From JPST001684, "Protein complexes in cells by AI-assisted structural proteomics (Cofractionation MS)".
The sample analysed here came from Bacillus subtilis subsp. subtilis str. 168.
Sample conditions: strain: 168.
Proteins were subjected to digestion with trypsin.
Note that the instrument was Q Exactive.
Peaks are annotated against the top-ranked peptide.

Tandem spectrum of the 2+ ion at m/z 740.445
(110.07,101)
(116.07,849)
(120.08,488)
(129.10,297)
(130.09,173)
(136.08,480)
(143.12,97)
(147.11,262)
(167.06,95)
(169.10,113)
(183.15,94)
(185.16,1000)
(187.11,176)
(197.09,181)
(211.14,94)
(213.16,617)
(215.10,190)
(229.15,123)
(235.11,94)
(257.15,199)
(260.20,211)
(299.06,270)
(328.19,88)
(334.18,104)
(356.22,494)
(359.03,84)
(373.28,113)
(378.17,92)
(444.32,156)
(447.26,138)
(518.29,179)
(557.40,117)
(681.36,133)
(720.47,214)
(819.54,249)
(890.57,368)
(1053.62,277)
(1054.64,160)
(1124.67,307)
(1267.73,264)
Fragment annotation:
129.10: y1-H2O
130.09: y1-NH3
136.08: imm. Y
147.11: y1
185.16: a2
187.11: int E[+14.0157]A-CO
197.09: int E[+14.0157]A-H2O
213.16: b2
215.10: int E[+14.0157]A
229.15: int LE[+14.0157]-CO
235.11: int AY
257.15: int LE[+14.0157]
260.20: y2
328.19: int LE[+14.0157]A
334.18: int YAV
356.22: b3
373.28: y3
378.17: int E[+14.0157]AY
444.32: y4
447.26: int AVYL
557.40: y5
720.47: y6
819.54: y7
890.57: y8
1124.67: y10
1267.73: y11
Candidate: VLE[+14.0157]AYAVYLAILK [highly likely]
PTMs: methylation on E3 | Elemental formula: C73H118N14O18 | Theoretical neutral mass: 1478.8749 Da | Matched intensity: 69% | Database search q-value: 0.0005 | Source protein: Uncharacterized acyl--CoA ligase YtcI (ytcI, C0SPB0) | Residues: 77-89 | Residues the ladder does not order: V1-L2, A4-Y5